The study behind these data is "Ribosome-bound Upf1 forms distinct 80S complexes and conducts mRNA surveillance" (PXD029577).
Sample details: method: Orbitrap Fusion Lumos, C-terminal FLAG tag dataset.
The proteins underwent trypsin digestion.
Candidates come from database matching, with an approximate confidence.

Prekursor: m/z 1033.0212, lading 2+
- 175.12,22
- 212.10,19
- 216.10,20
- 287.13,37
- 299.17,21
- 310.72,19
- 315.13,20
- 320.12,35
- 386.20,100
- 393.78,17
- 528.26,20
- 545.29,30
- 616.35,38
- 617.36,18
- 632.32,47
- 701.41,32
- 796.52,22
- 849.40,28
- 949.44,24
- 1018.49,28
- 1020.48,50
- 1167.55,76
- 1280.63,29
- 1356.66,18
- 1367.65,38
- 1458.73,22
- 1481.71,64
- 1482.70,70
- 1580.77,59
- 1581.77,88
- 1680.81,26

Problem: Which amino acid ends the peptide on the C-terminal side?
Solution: Arginine (R).

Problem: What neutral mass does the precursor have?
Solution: It comes to 2064.028 Da, via (m/z − 1.00728) × 2.

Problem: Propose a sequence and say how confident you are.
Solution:
1. VSQAVVNSLFATSESPLC[+57.0215]R (confidence 99%)

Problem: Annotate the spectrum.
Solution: 175.12 [y1] | 545.29 [y4] | 632.32 [y5] | 949.44 [y8] | 1020.48 [y9] | 1167.55 [y10] | 1280.63 [y11] | 1367.65 [y12] | 1481.71 [y13] | 1580.77 [y14] | 386.20 [b4] | 528.26 [y4-NH3] | 216.10 [int(SQ)] | 287.13 [int(SQA)] | 299.17 [int(QAV)] | 1482.70 [y13 isotope] | 1581.77 [y14 isotope]

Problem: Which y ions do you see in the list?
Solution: y1, y4, y5, y8, y9, y10, y11, y12, y13 and y14.

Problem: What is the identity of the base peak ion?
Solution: At m/z 386.20 the ion is b4, which denotes the first 4 residues (VSQA), charge 1+.

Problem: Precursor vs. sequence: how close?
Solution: By calculation the m/z is 1033.0228, which means an error of -1.5 ppm.